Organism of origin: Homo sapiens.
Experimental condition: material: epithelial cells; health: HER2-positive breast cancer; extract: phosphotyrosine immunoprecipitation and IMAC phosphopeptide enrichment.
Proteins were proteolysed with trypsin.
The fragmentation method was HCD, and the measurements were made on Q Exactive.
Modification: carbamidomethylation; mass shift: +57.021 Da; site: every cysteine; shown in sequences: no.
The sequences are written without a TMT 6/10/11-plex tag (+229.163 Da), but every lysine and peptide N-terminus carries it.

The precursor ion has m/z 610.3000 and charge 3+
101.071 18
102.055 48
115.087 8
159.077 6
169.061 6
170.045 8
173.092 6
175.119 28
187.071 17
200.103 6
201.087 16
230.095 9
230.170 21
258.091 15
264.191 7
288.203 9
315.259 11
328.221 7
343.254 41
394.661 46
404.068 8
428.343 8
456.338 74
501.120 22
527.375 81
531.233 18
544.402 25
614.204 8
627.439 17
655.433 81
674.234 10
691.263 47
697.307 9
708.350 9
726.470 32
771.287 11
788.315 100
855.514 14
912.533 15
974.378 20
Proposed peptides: {"LLAQAEGEPCY(+79.97)IR": "almost certain"}
Modified residues: phosphorylation on Y11
Elemental formula: C74[13C]4H127N19[15N]O26PS
Calculated monoisotopic mass: 1827.8793 Da
Mass error: -0.6 ppm
Intensity explained: 92%
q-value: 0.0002
Protein: Non-receptor tyrosine-protein kinase TYK2 (TYK2, P29597)
Position in protein: 282-294
Species: Homo sapiens
Measured neutral mass: 1827.878 Da
Marked peaks:
- immonium Q, 101.07
- immonium E, 102.06
- int. EG-CO, 159.08
- int. EG-H2O, 169.06
- int. AE-CO, 173.09
- y1, 175.12
- int. EG, 187.07
- int. AQ, 200.10
- int. AE, 201.09
- int. PC-CO, 230.10
- whole tag, 230.17
- int. PC, 258.09
- y2, 288.20
- a1, 315.26
- b1, 343.25
- y5(2+), 394.66
- int. CY(+79.97), 404.07
- a2, 428.34
- b2, 456.34
- int. PCY(+79.97), 501.12
- b3, 527.38
- y3, 531.23
- int. PCY(+79.97)I, 614.20
- a4, 627.44
- b4, 655.43
- y4-NH3, 674.23
- y4, 691.26
- b5, 726.47
- y5-NH3, 771.29
- y5, 788.32
- b6, 855.51
- b7, 912.53
- y7, 974.38